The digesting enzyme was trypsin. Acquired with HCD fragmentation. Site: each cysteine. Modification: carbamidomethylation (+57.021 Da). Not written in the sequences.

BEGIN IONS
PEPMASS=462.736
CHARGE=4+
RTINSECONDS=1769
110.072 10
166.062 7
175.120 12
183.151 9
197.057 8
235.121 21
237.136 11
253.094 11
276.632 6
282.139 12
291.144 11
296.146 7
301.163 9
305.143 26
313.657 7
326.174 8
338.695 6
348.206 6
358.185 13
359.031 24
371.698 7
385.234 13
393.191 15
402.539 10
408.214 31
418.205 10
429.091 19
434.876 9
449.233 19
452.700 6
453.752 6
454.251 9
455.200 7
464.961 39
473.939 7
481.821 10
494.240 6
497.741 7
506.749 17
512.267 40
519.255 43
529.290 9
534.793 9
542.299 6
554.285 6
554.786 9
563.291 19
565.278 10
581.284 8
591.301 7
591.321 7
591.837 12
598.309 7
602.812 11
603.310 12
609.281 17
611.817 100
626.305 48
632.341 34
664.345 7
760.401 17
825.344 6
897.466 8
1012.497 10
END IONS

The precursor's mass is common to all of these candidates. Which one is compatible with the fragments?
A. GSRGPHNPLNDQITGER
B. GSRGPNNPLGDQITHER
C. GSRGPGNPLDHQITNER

GSRGPGNPLDHQITNER, candidate C.

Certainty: 0.99
Explained peaks: 611.817 is y10^2; 626.305 is b7; 519.255 is y4; 512.267 is b6; 632.341 is y5; 408.214 is y10^3; 305.143 is b7-17^2; 449.233 is y7^2; 563.291 is y9^2; 760.401 is y6; 609.281 is b7-17; 506.749 is y8^2; 358.185 is b4; 175.120 is y1; 603.310 is y10-17^2; 253.094 is int. DH; 602.812 is y10-18^2; 418.205 is y3; 1012.497 is y8; 110.072 is Imm-H; 301.163 is b3; 897.466 is y7; 326.174 is int. PLD; 313.657 is b7^2; 371.698 is y6-18^2; 598.309 is a7; 497.741 is y8-18^2; 494.240 is int. LDHQ; 554.285 is y9-18^2